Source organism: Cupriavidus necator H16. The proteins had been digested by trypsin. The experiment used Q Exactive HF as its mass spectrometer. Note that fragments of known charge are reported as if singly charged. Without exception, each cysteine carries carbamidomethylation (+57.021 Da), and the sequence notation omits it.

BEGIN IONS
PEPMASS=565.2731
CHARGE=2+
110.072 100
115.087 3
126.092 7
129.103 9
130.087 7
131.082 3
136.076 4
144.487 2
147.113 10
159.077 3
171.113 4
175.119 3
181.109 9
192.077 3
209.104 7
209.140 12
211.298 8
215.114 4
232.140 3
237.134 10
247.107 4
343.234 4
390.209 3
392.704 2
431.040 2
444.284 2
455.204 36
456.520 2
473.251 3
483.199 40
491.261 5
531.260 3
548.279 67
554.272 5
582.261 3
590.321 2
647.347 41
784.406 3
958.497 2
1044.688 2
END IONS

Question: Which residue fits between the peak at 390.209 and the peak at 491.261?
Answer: The spacing of 101.052 matches threonine (T), whose residue mass is 101.048.

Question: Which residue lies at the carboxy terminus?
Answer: Glycine (G).

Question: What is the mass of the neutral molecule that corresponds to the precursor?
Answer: 1128.532 Da = 2 × (m/z − 1.00728).

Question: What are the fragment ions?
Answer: 110.072: immonium H | 131.082: GT-28 internal | 136.076: immonium Y | 159.077: GT internal | 181.109: AH-28 internal | 209.104: AH internal | 209.140: HV-28 internal | 215.114: y2-17 | 232.140: y2 | 237.134: HV internal | 247.107: a2 | 390.209: y4 | 392.704: y8^2+ | 455.204: a4 | 473.251: y5-18 | 483.199: b4 | 491.261: y5 | 548.279: y6 | 554.272: a5 | 582.261: b5 | 647.347: y7 | 784.406: y8

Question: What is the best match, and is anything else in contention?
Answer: (-17.03)-QYAHVGTGTRG
Match confidence: secure
Also possible: none